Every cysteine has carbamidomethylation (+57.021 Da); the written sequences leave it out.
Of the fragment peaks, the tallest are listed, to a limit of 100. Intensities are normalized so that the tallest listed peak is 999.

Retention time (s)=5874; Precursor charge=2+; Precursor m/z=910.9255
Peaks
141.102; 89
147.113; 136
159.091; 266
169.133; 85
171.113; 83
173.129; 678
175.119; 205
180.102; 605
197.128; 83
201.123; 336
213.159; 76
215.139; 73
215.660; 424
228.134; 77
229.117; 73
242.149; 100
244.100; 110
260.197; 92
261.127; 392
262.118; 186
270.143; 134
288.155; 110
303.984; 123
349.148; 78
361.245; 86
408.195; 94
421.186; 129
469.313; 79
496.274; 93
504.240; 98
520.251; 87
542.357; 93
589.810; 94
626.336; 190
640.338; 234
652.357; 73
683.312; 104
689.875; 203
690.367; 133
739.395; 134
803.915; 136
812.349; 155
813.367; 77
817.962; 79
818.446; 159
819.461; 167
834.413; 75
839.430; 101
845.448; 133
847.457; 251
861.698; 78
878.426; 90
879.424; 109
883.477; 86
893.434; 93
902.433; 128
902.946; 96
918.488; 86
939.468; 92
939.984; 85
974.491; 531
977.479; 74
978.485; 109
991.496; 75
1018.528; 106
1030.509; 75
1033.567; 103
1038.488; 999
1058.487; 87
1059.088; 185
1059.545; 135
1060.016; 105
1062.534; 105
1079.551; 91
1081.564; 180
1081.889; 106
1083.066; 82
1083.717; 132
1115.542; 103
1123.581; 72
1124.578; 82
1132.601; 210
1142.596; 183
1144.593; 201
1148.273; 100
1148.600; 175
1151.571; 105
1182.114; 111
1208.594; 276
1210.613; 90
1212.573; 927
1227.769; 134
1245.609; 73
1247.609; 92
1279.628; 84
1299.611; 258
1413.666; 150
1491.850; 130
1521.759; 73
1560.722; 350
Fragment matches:
y1+: 175.119
b2-CH4SO+: 197.128
b2+: 261.127
b3+: 408.195
y3+: 421.186
y4+: 520.251
y5+: 683.312
y6+: 812.349
y7-H2O+: 893.434
y8+: 1058.487
y10+: 1212.573
y11+: 1299.611
y12+: 1413.666
y13+: 1560.722
Interpretation: LM(+15.99)FNSPGFVEYVMDR (confidence 99%)
PTMs: oxidation on M2
Theoretical neutral mass: 1819.8273 Da
Share of listed intensity explained: 19%
Backbone bonds with an ion: 10 of 14
Protein match: 26S proteasome non-ATPase regulatory subunit 5 (PSMD5, Q0P5A6)
Organism: Bos taurus
Neutral mass: 1819.836 Da

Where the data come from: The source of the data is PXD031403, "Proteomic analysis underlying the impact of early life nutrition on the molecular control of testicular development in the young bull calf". Organism(s): Bos taurus. Experimental condition: material: testes parenchyma. The peptides come from proteins digested with trypsin. How were the spectra acquired? On Q Exactive, using HCD.